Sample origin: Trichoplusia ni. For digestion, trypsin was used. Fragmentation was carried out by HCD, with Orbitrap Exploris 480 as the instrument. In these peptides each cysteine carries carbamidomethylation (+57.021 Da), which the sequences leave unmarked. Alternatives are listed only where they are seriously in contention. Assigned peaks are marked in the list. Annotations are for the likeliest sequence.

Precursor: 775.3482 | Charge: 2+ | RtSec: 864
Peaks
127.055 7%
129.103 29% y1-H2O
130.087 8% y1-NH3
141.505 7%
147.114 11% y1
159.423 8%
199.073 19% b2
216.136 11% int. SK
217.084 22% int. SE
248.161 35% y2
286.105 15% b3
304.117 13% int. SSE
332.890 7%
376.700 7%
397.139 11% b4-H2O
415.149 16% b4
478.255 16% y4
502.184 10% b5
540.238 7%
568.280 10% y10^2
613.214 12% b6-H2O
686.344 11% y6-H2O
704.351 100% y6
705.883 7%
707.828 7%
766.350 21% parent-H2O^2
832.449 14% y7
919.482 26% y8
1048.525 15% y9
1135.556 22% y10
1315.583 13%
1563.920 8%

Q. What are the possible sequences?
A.
1. [Gln->pyro-Glu]-QSSESESKPETETK [firm, 99%]

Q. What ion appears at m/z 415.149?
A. m/z 415.149 = b4; the first 4 residues (QSSE), charge 1+.

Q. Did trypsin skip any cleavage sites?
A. It has none.